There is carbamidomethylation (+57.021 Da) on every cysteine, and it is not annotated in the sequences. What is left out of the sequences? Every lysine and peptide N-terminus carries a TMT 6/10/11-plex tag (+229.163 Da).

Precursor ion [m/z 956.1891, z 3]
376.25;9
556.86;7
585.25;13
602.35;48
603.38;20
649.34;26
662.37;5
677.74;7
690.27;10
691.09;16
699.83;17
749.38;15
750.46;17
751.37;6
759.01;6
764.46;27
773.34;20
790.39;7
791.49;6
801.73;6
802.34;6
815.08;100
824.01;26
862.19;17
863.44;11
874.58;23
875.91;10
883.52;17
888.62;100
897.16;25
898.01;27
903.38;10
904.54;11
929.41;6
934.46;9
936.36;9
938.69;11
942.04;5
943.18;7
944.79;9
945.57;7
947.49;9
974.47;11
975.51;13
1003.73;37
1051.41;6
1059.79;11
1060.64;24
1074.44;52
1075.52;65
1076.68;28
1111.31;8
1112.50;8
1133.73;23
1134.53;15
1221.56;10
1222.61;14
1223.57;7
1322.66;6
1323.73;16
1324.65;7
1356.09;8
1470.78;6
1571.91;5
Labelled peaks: 376.25 (y1+) | 602.35 (y3+) | 749.38 (y4+) | 862.19 (y5+) | 1074.44 (y7+) | 1221.56 (y8+) | 1322.66 (y9+) | 947.49 (y14++) | 662.37 (b4+) | 790.39 (b5+) | 903.38 (b6+) | 974.47 (b7+) | 699.83 (b11++) | 897.16 (b14++) | 1059.79 (b17++) | 690.27 (b11-H2O++) | 936.36 (b15-H2O++) | 585.25 (y3-NH3+ or b9++) | 649.34 (b10++ or y15-H2O+++) | 773.34 (b5-NH3+ or b12++) | 603.38 (y3+ iso1)
Candidates:
1) VAYVQLAHGQTFTFPDLFPEK (confidence 99%)
PTMs: only the fixed ones
Precursor mass error: -0.6 ppm
Share of listed intensity explained: 31%
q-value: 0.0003
Organism: Mus musculus
Measured neutral mass: 2865.545 Da
Residues the ladder does not order: V1-V4, H8-T11, P15-D16, P19-E20

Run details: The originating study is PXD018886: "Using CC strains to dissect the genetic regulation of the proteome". The material is from Mus musculus. Sample conditions: material: liver; strain: Collaborative Cross inbred strains (mixed); mixed: 10 Collaborative Cross mice of both sexes plus pooled reference channel. Digestion: trypsin. Instrument and fragmentation method: Orbitrap Fusion Lumos, CID. Low-resolution MS/MS; allow 0.5 m/z on fragment masses.